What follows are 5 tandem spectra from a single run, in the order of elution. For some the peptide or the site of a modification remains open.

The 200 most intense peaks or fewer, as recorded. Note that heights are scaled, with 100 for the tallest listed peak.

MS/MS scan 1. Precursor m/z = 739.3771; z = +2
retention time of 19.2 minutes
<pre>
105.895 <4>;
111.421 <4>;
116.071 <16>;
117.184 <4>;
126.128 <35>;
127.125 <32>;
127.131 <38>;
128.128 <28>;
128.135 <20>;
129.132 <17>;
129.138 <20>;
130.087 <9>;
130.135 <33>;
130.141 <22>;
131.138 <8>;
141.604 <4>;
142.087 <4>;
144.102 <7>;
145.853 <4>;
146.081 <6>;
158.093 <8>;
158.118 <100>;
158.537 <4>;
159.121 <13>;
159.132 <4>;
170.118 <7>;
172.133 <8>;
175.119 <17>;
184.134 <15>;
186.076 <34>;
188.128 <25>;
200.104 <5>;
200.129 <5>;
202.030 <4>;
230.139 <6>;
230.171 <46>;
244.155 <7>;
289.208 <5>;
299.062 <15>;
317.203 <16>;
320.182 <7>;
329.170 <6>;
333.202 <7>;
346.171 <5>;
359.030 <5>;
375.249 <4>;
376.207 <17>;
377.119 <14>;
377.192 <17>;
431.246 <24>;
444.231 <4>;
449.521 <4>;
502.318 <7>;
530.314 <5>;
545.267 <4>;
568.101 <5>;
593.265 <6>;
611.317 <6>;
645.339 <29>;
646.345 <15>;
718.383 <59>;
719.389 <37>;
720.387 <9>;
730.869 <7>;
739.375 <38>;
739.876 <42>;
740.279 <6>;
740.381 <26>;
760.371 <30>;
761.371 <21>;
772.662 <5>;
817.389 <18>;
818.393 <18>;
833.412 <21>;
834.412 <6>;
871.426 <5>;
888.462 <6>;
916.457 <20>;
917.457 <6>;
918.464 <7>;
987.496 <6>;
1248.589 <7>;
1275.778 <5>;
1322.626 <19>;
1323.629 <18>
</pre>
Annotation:
| m/z | ion |
|---|---|
| 175.119 | y(1) +R |
| 718.383 | y(7) |
| 833.412 | y(8) +D |
| 317.203 | b(1) +[TMT6plex]-S |
| 431.246 | b(2) +N |
| 530.314 | b(3) +V |
| 645.339 | b(4) +N[Deamidated] |
| 760.371 | b(5) +D |
| 817.389 | b(6) +G |
| 916.457 | b(7) +V |
| 987.496 | b(8) +A |
| 158.093 | y(1)-17 |
| 346.171 | y(3)-17 |
| 545.267 | y(5)-17 |
| 289.208 | a(1) |
| 502.318 | a(3) |
| 888.462 | a(7) |
| 730.869 | precursor-17^2+ |
| 739.375 | precursor^2+ |
| 230.171 | tag ion |
| 126.128 | reporter ion |
| 127.125 | reporter ion |
| 127.131 | reporter ion |
| 128.128 | reporter ion |
| 128.135 | reporter ion |
| 129.132 | reporter ion |
| 129.138 | reporter ion |
| 130.135 | reporter ion |
| 130.141 | reporter ion |
| 131.138 | reporter ion |
| 646.345 | b(4) isotope |
| 719.389 | y(7) isotope |
| 720.387 | y(7) 2nd isotope |
| 739.876 | precursor^2+ isotope |
| 740.381 | precursor^2+ 2nd isotope |
| 761.371 | b(5) isotope |
| 818.393 | b(6) isotope |
| 834.412 | y(8) isotope |
| 917.457 | b(7) isotope |
First choice: [TMT6plex]-SNVN[Deamidated]DGVAQSTR, probability 99%
Calculated mass: 1476.7371 Da; Precursor mass error: +1.7 ppm; Share of listed intensity explained: 62%; Organism: Mus musculus; Neutral mass: 1476.740 Da

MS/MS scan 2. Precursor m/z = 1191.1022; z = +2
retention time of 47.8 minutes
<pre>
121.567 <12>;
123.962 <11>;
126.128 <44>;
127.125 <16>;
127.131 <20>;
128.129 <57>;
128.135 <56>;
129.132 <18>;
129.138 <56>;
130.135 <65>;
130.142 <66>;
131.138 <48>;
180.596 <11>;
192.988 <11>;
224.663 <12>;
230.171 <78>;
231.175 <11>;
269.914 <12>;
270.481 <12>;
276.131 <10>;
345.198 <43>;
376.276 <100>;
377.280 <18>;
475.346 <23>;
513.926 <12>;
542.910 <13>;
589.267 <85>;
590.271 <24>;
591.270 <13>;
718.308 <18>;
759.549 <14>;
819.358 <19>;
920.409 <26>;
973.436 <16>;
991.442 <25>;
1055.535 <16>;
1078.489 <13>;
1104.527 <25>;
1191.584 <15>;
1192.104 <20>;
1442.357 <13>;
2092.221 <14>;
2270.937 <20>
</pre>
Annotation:
| m/z | ion |
|---|---|
| 376.276 | y(1) +K[TMT6plex] |
| 475.346 | y(2) +V |
| 345.198 | b(1) +[TMT6plex]-D |
| 589.267 | b(3) +ED |
| 718.308 | b(4) +E |
| 819.358 | b(5) +T |
| 920.409 | b(6) +T |
| 991.442 | b(7) +A |
| 1104.527 | b(8) +L |
| 973.436 | b(7)-18 |
| 230.171 | tag ion |
| 126.128 | reporter ion |
| 127.125 | reporter ion |
| 127.131 | reporter ion |
| 128.129 | reporter ion |
| 128.135 | reporter ion |
| 129.132 | reporter ion |
| 129.138 | reporter ion |
| 130.135 | reporter ion |
| 130.142 | reporter ion |
| 131.138 | reporter ion |
| 231.175 | tag ion isotope |
| 377.280 | y(1) isotope |
| 590.271 | b(3) isotope |
| 591.270 | b(3) 2nd isotope |
First choice: [TMT6plex]-DEDETTALVC[Carbamidomethyl]DNGSGLVK[TMT6plex], probability 99%
Calculated mass: 2380.1834 Da; Precursor mass error: +2.7 ppm; Share of listed intensity explained: 80%; Organism: Mus musculus; Neutral mass: 2380.190 Da; Peptide ends: one end was not made by the enzyme

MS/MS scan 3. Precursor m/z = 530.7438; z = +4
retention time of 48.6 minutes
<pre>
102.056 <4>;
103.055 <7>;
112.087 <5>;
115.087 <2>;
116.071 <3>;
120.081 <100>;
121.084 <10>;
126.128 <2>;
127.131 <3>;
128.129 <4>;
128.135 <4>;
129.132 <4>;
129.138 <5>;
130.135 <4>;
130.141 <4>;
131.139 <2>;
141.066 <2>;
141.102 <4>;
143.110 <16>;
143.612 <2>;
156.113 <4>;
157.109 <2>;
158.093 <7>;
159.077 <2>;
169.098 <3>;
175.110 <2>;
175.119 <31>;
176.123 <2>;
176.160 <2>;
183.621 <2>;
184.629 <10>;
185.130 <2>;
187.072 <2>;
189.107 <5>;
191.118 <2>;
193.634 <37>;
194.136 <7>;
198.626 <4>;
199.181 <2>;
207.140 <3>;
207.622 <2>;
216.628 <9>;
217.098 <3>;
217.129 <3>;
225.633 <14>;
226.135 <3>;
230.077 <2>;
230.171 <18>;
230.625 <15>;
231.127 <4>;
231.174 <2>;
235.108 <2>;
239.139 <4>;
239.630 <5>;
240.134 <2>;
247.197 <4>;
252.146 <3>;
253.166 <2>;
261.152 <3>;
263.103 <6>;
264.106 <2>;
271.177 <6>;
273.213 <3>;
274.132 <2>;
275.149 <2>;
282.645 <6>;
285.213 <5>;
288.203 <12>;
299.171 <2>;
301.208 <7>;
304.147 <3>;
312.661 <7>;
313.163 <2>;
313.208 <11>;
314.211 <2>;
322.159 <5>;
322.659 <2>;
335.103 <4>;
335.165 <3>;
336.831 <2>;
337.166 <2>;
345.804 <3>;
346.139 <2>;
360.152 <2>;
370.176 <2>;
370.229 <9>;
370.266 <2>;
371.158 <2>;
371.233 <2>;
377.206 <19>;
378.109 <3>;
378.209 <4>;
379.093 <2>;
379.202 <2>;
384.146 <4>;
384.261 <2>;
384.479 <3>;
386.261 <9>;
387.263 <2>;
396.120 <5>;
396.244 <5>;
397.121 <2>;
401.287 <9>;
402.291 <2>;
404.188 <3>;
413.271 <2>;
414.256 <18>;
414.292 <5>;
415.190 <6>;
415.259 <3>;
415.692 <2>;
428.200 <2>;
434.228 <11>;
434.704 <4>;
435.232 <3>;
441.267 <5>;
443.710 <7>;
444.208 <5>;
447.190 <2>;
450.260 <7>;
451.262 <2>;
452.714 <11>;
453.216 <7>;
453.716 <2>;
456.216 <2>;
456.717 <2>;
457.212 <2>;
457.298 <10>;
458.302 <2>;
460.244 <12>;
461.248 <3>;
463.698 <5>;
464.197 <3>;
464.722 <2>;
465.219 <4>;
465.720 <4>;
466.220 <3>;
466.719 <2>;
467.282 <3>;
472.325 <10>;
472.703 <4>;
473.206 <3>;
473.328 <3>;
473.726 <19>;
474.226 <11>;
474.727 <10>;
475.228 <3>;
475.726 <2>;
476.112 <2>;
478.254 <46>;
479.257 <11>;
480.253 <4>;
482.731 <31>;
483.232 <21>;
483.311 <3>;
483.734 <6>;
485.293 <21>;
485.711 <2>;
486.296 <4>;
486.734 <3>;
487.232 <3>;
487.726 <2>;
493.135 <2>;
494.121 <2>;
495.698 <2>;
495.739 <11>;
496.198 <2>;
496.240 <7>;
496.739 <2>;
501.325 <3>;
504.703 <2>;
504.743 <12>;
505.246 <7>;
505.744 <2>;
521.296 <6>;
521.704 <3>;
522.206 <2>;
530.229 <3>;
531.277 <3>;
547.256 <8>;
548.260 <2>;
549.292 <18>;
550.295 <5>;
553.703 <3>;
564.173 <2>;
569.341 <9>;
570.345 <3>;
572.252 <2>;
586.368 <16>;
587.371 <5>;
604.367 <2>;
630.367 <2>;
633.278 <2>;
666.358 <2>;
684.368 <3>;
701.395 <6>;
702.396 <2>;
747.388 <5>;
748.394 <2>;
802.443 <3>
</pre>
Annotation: -
First choice: no peptide assigned
Neutral mass: 2118.946 Da

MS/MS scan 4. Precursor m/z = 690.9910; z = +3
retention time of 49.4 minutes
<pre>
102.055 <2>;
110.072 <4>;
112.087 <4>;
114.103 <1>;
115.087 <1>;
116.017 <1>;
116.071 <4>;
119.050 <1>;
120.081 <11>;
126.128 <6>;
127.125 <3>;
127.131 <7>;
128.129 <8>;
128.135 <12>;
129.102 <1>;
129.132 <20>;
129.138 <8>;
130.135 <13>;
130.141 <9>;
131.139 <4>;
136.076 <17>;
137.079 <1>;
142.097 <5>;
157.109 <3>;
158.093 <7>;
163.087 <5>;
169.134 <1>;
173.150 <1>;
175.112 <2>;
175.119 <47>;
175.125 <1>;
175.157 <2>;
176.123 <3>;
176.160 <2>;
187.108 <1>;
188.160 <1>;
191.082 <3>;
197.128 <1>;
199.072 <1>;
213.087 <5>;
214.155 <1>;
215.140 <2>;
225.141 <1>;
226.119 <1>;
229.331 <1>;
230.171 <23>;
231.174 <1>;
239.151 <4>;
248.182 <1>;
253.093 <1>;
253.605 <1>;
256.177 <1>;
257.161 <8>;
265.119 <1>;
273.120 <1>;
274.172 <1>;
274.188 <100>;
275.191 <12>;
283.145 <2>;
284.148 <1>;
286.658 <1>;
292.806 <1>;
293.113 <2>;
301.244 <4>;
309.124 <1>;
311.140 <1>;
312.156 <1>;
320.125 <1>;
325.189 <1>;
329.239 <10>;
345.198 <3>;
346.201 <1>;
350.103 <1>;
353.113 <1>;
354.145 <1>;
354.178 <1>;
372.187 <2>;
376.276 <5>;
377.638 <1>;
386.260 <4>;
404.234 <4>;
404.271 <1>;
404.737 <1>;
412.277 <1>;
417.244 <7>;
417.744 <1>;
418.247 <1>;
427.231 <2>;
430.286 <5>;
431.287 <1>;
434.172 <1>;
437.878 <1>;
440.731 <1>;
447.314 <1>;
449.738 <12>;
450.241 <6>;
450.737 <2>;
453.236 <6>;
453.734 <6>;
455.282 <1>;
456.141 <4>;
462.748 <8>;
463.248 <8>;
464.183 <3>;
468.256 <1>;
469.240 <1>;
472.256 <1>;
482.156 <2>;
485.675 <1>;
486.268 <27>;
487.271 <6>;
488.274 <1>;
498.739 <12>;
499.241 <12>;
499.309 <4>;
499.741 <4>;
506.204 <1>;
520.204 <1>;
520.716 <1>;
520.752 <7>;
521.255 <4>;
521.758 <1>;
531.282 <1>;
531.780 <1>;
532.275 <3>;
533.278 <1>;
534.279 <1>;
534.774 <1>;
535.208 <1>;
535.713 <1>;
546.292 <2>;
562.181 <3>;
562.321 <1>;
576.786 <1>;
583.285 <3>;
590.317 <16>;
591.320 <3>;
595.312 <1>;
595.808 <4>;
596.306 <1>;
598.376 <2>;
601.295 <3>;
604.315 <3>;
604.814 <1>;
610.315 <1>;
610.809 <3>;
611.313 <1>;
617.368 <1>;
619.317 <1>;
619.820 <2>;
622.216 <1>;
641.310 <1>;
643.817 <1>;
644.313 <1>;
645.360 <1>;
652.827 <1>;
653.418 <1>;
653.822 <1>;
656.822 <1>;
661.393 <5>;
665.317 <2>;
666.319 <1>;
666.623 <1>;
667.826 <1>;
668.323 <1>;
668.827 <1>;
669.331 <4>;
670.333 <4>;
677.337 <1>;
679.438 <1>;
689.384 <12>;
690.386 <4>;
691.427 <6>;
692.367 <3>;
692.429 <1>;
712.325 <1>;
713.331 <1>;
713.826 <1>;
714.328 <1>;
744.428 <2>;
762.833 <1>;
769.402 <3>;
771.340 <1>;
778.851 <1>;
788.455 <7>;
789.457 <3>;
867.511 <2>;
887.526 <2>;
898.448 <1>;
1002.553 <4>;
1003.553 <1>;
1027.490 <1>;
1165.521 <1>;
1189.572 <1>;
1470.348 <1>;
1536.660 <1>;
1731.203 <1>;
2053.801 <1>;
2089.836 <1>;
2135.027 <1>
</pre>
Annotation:
| m/z | ion |
|---|---|
| 175.119 | y(1) +R |
| 274.188 | y(2) +V |
| 486.268 | y(4) +PD |
| 601.295 | y(5) +D |
| 377.638 | y(6)^2+ +D[Cation:Ca] |
| 485.675 | y(8)^2+ +SE |
| 535.208 | y(9)^2+ +V |
| 329.239 | b(1) +[TMT6plex]-V |
| 430.286 | b(2) +T |
| 590.317 | b(3) +C[Carbamidomethyl] |
| 689.384 | b(4) +V |
| 788.455 | b(5) +V |
| 887.526 | b(6) +V |
| 1002.553 | b(7) +D |
| 157.109 | y(1)-18 |
| 158.093 | y(1)-17 |
| 256.177 | y(2)-18 |
| 257.161 | y(2)-17 |
| 372.187 | y(3)-17 |
| 468.256 | y(4)-18 |
| 469.240 | y(4)-17 |
| 583.285 | y(5)-18 |
| 412.277 | b(2)-18 |
| 301.244 | a(1) |
| 562.321 | a(3) |
| 661.393 | a(4) |
| 187.108 | internal VS |
| 213.087 | internal DP |
| 312.156 | internal PDV |
| 102.055 | imm(E) |
| 112.087 | imm(R-17) |
| 230.171 | tag ion |
| 126.128 | reporter ion |
| 127.125 | reporter ion |
| 127.131 | reporter ion |
| 128.129 | reporter ion |
| 128.135 | reporter ion |
| 129.132 | reporter ion |
| 129.138 | reporter ion |
| 130.135 | reporter ion |
| 130.141 | reporter ion |
| 131.139 | reporter ion |
| 176.123 | y(1) isotope |
| 231.174 | tag ion isotope |
| 275.191 | y(2) isotope |
| 431.287 | b(2) isotope |
| 487.271 | y(4) isotope |
| 488.274 | y(4) 2nd isotope |
| 535.713 | y(9)^2+ isotope |
| 591.320 | b(3) isotope |
| 690.386 | b(4) isotope |
| 789.457 | b(5) isotope |
| 1003.553 | b(7) isotope |
First choice: [TMT6plex]-VTC[Carbamidomethyl]VVVDVSEDDPDVR plus a calcium ion in place of two protons (+37.947 Da), site not determined, probability 90%
Organism: Mus musculus; Neutral mass: 2069.951 Da

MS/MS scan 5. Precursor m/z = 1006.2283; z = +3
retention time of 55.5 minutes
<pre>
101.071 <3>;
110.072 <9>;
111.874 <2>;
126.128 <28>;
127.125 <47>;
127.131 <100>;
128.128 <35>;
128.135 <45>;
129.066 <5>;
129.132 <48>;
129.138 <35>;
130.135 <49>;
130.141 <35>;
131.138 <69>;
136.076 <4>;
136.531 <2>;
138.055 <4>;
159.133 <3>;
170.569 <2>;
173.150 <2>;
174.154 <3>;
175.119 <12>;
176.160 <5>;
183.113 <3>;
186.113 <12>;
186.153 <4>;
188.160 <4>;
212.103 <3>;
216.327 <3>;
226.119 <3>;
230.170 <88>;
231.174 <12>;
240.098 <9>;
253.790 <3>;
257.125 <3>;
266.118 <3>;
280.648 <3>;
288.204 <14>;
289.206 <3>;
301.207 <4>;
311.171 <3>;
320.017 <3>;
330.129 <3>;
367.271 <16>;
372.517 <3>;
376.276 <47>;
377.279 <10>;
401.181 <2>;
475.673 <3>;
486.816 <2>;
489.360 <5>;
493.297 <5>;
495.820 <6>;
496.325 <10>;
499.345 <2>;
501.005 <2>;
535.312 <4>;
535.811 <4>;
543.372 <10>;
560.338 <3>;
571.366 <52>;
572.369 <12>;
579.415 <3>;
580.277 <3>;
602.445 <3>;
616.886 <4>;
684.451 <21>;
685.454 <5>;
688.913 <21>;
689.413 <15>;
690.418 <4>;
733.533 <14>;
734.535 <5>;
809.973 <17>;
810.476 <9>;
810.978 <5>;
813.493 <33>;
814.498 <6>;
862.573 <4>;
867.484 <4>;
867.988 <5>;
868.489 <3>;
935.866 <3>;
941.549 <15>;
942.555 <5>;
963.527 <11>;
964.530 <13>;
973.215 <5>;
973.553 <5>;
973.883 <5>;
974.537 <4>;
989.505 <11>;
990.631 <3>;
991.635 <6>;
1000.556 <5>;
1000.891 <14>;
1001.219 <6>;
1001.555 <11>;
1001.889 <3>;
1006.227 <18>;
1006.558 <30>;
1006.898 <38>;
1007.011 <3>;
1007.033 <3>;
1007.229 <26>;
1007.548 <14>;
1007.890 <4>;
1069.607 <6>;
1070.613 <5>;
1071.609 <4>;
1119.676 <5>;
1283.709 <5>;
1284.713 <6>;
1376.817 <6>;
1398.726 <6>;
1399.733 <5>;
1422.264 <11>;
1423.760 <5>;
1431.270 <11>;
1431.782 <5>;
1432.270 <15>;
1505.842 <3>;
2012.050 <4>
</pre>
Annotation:
| m/z | ion |
|---|---|
| 376.276 | y(1) +K[TMT6plex] |
| 733.533 | y(2) +K[TMT6plex] |
| 367.271 | y(2)^2+ |
| 862.573 | y(3) +E |
| 990.631 | y(4) +Q |
| 495.820 | y(4)^2+ |
| 1119.676 | y(5) +E |
| 560.338 | y(5)^2+ |
| 616.886 | y(6)^2+ +L |
| 1376.817 | y(8) +GS |
| 688.913 | y(8)^2+ |
| 1505.842 | y(9) +E |
| 809.973 | y(10)^2+ +L |
| 867.484 | y(11)^2+ +D |
| 974.537 | y(13)^2+ +VD |
| 571.366 | b(2) +[TMT6plex]-IK[Succinyl] |
| 684.451 | b(3) +L |
| 813.493 | b(4) +E |
| 941.549 | b(5) +Q |
| 1069.607 | b(6) +Q |
| 535.312 | b(6)^2+ |
| 1283.709 | b(8) +VD |
| 1398.726 | b(9) +D |
| 486.816 | y(4)-18^2+ |
| 543.372 | a(2) |
| 1000.556 | precursor-17^3+ |
| 1006.227 | precursor^3+ |
| 257.125 | internal QQ |
| 330.129 | internal VDD |
| 101.071 | imm(Q) |
| 230.170 | tag ion |
| 126.128 | reporter ion |
| 127.125 | reporter ion |
| 127.131 | reporter ion |
| 128.128 | reporter ion |
| 128.135 | reporter ion |
| 129.132 | reporter ion |
| 129.138 | reporter ion |
| 130.135 | reporter ion |
| 130.141 | reporter ion |
| 131.138 | reporter ion |
| 231.174 | tag ion isotope |
| 377.279 | y(1) isotope |
| 535.811 | b(6)^2+ isotope |
| 572.369 | b(2) isotope |
| 685.454 | b(3) isotope |
| 689.413 | y(8)^2+ isotope |
| 734.535 | y(2) isotope |
| 810.476 | y(10)^2+ isotope |
| 810.978 | y(10)^2+ 2nd isotope |
| 814.498 | b(4) isotope |
| 867.988 | y(11)^2+ isotope |
| 868.489 | y(11)^2+ 2nd isotope |
| 942.555 | b(5) isotope |
| 1000.891 | precursor-17^3+ isotope |
| 1001.219 | precursor-17^3+ 2nd isotope |
| 1001.555 | precursor-17^3+ 3rd isotope |
| 1006.558 | precursor^3+ isotope |
| 1006.898 | precursor^3+ 2nd isotope |
| 1007.229 | precursor^3+ 3rd isotope |
| 1070.613 | b(6) isotope |
| 1071.609 | b(6) 2nd isotope |
| 1284.713 | b(8) isotope |
| 1399.733 | b(9) isotope |
First choice: [TMT6plex]-IK[Succinyl]LEQQVDDLEGSLEQEK[TMT6plex]K[TMT6plex], probability 90%
Calculated mass: 3015.6584 Da; Precursor mass error: +1.5 ppm; Share of listed intensity explained: 79%; Neutral mass: 3015.663 Da

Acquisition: The sample was sourced from Mus musculus. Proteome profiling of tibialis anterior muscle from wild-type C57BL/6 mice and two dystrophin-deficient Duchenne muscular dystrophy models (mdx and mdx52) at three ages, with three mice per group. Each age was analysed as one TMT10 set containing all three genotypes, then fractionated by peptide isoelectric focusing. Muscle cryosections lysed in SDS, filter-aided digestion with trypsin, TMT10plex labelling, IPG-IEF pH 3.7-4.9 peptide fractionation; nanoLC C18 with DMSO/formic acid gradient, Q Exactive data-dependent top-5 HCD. Experimental condition: strain: C57BL/6 background; material: tibialis anterior muscle; health: mixed: healthy and Duchenne muscular dystrophy models; time: 80 weeks of age; multiplexed genotypes: wild type, mdx, mdx52 (3 mice each); fraction: IEF fraction 02. The proteins had been digested by trypsin. Acquisition: HCD on Q Exactive.